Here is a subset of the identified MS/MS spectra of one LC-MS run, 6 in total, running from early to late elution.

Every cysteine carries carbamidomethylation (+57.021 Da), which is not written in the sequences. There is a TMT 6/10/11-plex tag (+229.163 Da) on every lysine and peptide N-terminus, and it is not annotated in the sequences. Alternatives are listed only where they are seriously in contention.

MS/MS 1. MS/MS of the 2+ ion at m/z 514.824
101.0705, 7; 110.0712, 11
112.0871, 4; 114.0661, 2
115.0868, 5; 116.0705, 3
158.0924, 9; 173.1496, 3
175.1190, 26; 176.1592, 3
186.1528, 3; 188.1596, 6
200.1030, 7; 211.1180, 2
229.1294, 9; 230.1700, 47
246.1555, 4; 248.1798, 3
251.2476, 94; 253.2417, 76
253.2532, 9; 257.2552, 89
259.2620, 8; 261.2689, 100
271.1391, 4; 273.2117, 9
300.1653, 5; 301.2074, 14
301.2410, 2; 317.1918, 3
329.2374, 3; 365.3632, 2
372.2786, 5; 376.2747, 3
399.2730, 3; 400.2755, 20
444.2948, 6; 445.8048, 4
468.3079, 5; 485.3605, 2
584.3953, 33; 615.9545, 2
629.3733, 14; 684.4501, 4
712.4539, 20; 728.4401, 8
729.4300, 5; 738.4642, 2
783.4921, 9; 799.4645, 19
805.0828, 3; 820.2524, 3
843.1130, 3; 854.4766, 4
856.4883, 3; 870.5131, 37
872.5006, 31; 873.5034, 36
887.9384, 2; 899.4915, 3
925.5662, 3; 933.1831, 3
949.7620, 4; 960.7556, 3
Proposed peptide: AVIAQAAR (prob. 99%)
Matched intensity: 29%
Protein: Pre-mRNA-processing factor 6 (MGAL_10B034149, A0A8B6GAM7)
Fragment annotation: 230.1700 whole tag; 584.3953 b4; 175.1190 y1; 400.2755 b2; 712.4539 b5; 629.3733 y6; 301.2074 b1; 158.0924 y1-NH3; 273.2117 a1; 783.4921 b6; 229.1294 y2-NH3; 728.4401 y7; 101.0705 imm Q; 372.2786 a2; 300.1653 y3-NH3; 246.1555 y2; 112.0871 imm R-NH3; 271.1391 int. AQA; 317.1918 y3; 485.3605 a3

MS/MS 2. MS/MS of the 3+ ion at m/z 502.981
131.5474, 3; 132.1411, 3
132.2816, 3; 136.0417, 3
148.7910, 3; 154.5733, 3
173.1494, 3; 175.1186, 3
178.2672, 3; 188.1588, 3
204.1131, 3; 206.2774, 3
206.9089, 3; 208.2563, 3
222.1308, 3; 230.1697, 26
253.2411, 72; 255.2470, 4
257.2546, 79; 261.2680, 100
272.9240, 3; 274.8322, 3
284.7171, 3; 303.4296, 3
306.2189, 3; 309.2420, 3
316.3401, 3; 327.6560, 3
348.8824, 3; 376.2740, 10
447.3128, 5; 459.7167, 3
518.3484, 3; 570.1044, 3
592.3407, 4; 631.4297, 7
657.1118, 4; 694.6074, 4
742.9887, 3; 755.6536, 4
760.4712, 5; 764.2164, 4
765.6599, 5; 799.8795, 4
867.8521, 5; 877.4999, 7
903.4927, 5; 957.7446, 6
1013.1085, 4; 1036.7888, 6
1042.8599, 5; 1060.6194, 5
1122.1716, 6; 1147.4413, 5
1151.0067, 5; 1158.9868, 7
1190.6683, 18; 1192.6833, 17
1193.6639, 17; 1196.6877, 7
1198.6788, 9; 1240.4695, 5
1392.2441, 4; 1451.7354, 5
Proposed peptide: CKELAAK (prob. 90%)
Matched intensity: 11%
Protein: 6-phosphogluconate dehydrogenase, decarboxylating (MGAL_10B021916, A0A8B6H4C2)
Fragment annotation: 230.1697 whole tag; 376.2740 y1; 631.4297 y4; 760.4712 y5; 1060.6194 b5; 447.3128 y2; 518.3484 y3

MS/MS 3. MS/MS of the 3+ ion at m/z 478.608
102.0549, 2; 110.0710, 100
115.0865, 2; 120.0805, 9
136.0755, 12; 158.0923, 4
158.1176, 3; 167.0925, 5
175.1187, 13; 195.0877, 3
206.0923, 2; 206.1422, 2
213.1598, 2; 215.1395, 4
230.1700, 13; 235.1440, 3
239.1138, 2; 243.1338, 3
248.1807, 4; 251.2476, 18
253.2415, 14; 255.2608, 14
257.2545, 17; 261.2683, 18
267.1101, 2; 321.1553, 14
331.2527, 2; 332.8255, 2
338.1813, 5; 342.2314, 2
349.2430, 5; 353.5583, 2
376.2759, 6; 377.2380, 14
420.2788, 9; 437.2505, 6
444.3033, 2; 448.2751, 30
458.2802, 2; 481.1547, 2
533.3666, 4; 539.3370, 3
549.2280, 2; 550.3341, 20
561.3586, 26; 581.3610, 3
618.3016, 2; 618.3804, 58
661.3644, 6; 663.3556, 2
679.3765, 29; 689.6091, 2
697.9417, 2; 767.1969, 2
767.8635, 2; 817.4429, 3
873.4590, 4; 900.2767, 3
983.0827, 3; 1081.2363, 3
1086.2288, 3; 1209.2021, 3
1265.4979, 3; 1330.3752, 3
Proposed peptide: FALGHELVYR (prob. 99%)
Matched intensity: 72%
Protein: X-ray radiation resistance-associated protein (MGAL_10B044374, A0A8B6DJH0)
Fragment annotation: 110.0710 imm H; 618.3804 b4; 448.2751 b2; 679.3765 y5; 561.3586 b3; 550.3341 y4; 321.1553 y2-NH3; 377.2380 b1; 175.1187 y1; 230.1700 whole tag; 136.0755 imm Y; 120.0805 imm F; 420.2788 a2; 437.2505 y3; 661.3644 y5-H2O; 338.1813 y2; 349.2430 a1; 167.0925 int. GH-CO; 533.3666 a3; 873.4590 y7; 158.0923 y1-NH3; 215.1395 int. EL-CO; 243.1338 int. EL; 195.0877 int. GH; 239.1138 int. HE-CO; 213.1598 int. LV; 102.0549 imm E; 267.1101 int. HE

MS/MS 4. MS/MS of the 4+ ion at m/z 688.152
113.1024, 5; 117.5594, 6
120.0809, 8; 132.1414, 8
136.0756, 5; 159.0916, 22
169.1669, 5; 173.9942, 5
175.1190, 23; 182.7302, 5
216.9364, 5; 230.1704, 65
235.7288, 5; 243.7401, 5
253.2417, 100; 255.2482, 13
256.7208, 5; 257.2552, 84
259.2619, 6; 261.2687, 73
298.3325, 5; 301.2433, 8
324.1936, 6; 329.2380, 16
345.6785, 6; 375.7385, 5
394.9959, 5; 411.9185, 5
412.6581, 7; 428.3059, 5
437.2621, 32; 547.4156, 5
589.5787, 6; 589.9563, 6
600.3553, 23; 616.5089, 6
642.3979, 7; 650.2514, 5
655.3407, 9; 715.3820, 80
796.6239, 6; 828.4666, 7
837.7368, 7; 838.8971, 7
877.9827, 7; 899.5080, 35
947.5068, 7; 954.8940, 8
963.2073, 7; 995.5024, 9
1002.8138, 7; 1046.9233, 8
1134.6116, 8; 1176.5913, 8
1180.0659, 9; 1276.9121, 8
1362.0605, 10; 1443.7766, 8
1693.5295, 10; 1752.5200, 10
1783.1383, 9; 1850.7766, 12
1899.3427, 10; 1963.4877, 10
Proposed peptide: VVGDDIAWLKFDKEGTLR (prob. 90%)
Matched intensity: 32%
Protein: phosphoenolpyruvate carboxykinase (GTP) (MGAL_10B018446, A0A8B6CG53)
Fragment annotation: 715.3820 b5; 230.1704 whole tag; 899.5080 b7; 175.1190 y1; 600.3553 b4; 159.0916 imm W; 329.2380 b1; 120.0809 imm F; 301.2433 a1; 828.4666 b6; 428.3059 b2

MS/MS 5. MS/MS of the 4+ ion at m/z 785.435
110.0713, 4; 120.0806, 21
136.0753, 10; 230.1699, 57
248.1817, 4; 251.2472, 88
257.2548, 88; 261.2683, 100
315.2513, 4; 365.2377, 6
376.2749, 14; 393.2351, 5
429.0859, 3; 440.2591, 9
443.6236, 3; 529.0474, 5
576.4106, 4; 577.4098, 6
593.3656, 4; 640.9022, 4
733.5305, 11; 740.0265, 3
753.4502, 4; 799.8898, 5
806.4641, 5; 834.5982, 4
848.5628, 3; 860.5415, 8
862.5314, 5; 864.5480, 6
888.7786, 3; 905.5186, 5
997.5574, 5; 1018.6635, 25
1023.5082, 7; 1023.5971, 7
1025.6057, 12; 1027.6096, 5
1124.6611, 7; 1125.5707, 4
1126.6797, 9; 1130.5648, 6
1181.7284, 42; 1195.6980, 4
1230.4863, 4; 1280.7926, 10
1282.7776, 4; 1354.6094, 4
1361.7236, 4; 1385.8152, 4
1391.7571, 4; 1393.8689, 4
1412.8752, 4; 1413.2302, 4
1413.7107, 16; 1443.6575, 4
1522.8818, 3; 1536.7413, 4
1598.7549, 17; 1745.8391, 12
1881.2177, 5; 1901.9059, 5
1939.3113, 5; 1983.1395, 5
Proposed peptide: YKWEDTDSDFIVYGLDKK (prob. 99%)
Matched intensity: 33%
Protein: Protein SSUH2 homolog (MGAL_10B031343, A0A8B6BW57)
Fragment annotation: 230.1699 whole tag; 1181.7284 y6; 1018.6635 y5; 120.0806 imm F; 1598.7549 b9; 376.2749 y1; 1745.8391 b10; 733.5305 y2; 136.0753 imm Y; 1280.7926 y7; 365.2377 a1; 393.2351 b1; 799.8898 b9²⁺; 1393.8689 y8; 640.9022 y7²⁺; 848.5628 y3

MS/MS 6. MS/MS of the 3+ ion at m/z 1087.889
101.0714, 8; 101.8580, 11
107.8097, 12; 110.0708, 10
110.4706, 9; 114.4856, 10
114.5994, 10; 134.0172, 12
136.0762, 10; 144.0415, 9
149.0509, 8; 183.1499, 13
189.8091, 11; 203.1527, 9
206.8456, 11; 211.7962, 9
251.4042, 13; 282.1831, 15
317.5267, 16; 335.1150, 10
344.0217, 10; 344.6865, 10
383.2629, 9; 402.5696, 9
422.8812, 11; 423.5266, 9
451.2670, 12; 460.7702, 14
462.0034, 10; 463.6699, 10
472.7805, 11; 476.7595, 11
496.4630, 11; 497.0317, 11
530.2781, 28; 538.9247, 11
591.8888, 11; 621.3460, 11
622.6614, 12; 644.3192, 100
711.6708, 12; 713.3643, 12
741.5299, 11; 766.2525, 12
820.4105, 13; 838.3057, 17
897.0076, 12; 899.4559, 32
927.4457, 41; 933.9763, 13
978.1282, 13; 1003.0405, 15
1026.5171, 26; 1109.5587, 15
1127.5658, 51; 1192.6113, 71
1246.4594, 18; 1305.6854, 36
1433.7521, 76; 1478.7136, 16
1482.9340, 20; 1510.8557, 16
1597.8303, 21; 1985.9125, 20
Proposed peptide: GENNPWVTPIAEQYQLGVSHVFDYIR (prob. 90%)
Matched intensity: 50%
Protein: Disease resistance R13L4/SHOC-2-like LRR domain-containing protein (MGAL_10B073319, A0A8B6FMJ2)
Fragment annotation: 644.3192 b4; 1433.7521 y12; 1192.6113 y10; 1127.5658 b8; 927.4457 b6; 1305.6854 y11; 899.4559 a6; 530.2781 b3; 1026.5171 b7; 1478.7136 b24-H2O²⁺; 282.1831 int. PIA; 1109.5587 b8-H2O; 451.2670 y3; 713.3643 y5; 136.0762 imm Y; 110.0708 imm H; 101.0714 imm Q

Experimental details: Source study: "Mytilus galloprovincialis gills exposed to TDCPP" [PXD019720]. The sample comes from Mytilus galloprovincialis. The sample: run type: fraction series; material: gills; mixed conditions: control, solvent control (acetone) and TDCPP 10 µg/L at 7 and 28 days; extract: high pH reversed-phase peptide fraction; fraction: fraction 6. Protease for the digest: trypsin. Spectra from LTQ Orbitrap Elite.